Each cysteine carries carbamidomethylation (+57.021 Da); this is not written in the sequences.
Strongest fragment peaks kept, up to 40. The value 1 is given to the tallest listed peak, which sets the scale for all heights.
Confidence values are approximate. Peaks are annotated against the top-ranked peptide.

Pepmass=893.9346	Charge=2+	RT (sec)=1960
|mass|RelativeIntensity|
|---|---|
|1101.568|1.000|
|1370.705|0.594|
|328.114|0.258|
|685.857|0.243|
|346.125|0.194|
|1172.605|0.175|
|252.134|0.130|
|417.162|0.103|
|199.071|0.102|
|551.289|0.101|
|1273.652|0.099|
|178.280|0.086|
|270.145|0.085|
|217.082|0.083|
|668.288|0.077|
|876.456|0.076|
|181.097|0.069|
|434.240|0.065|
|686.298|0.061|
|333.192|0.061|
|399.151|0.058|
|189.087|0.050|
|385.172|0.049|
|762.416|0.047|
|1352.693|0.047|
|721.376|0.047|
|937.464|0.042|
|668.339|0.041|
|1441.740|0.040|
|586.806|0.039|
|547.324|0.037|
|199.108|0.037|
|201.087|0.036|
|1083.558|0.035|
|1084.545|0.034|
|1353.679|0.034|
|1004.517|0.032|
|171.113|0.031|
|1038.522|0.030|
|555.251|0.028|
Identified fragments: y2 333.19; y3 434.24; y4 547.32; y6 762.42; y7 876.46; y8 1004.52; y9 1101.57; y9(2+) 551.29; y10 1172.61; y10(2+) 586.81; y11 1273.65; y12 1370.71; y12(2+) 685.86; y13 1441.74; y13(2+) 721.38; b2 217.08; b3 346.13; b4 417.16; b7 686.30; y9-18 1083.56; y9-17 1084.55; y12-18 1352.69; y12-17 1353.68; b2-18 199.07; b3-18 328.11; b4-18 399.15; b7-18 668.29; a2 189.09; int(PT-28) 171.11; int(PT-18) 181.10; int(PT) 199.11; int(EA) 201.09; int(APT-18) 252.13; int(APT) 270.15; int(PQNSQ) 555.25; int(PQNSQL) 668.34
Call: DTEAPTAPQNSQLTWK (0.99)
Elemental formula: C77H119N21O28
Calculated mass: 1785.8533 Da
Precursor mass error: +0.7 ppm
Backbone bonds with an ion: 12 of 15
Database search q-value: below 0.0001
From protein: Striatin-3 (STRN3, Q13033)
Protein positions: 158-173
Protein's organism: Homo sapiens
Precursor neutral mass: 1785.855 Da

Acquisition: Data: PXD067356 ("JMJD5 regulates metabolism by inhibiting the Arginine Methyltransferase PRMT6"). Species listed for the study: Homo sapiens and Mus musculus. PAC digest on HILIC beads (KingFisher) with trypsin; nanoLC on 25 cm Aurora C18 column, 70 min gradient; Orbitrap Fusion Lumos, DIA mode (45 windows). Sample conditions: genotype: JMJD5 catalytically dead mutant. Digest: trypsin. Note that the data were acquired on Orbitrap Fusion Lumos with HCD fragmentation.